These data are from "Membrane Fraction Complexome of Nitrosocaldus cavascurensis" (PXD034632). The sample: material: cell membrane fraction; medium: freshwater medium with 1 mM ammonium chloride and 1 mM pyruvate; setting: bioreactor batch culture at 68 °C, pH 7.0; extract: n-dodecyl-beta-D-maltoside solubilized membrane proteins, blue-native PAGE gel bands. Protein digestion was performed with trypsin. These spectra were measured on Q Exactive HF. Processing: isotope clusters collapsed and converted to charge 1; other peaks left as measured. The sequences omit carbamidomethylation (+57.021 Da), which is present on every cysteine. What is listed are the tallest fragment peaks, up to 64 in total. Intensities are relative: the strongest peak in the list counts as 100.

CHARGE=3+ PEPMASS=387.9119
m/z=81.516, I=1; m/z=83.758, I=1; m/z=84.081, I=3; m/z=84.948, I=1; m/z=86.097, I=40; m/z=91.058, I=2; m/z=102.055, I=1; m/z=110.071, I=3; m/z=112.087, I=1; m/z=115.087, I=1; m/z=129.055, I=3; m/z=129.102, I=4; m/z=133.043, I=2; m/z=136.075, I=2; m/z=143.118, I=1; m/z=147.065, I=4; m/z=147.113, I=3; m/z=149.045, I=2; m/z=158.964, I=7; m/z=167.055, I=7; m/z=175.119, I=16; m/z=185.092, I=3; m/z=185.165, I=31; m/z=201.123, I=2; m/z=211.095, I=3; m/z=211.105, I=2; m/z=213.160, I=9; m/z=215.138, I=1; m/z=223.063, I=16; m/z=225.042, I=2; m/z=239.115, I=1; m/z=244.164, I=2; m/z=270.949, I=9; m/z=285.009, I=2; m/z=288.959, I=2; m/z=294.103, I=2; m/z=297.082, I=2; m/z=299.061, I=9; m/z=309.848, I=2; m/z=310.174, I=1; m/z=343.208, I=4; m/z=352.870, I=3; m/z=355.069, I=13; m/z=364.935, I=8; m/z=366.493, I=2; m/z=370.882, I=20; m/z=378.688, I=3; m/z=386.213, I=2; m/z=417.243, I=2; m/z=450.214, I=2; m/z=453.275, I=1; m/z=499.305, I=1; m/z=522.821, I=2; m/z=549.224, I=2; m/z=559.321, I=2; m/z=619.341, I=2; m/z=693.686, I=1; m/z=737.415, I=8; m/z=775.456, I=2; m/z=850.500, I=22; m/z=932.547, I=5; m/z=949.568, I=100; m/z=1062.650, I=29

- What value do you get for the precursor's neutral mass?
  Subtract 1.00728 from the m/z and multiply the result by 3: 1160.714 Da.

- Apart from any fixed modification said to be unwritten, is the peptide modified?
  Nope.

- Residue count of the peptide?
  Length: 10 residues.

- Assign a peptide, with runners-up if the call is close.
  1) VIVLTHRPAR [0.99]

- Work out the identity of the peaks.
  y1 175.12; y3 343.21; y4 499.31; y6 737.42; y7 850.50; y8 949.57; y9 1062.65; b2 213.16; y5-NH3 619.34; y5-NH3++ 310.17; y7-NH3++ 417.24; y8-NH3 932.55; y9-H2O++ 522.82; a2 185.17; internal-LT 215.14; internal-TH 239.12; imm(L/I) 86.10; imm(H) 110.07; imm(R-NH3) 112.09

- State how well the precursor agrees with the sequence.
  The mass error is -0.3 ppm, as the calculated m/z is 387.9120.

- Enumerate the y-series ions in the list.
  y1, y3, y4, y6, y7, y8 and y9.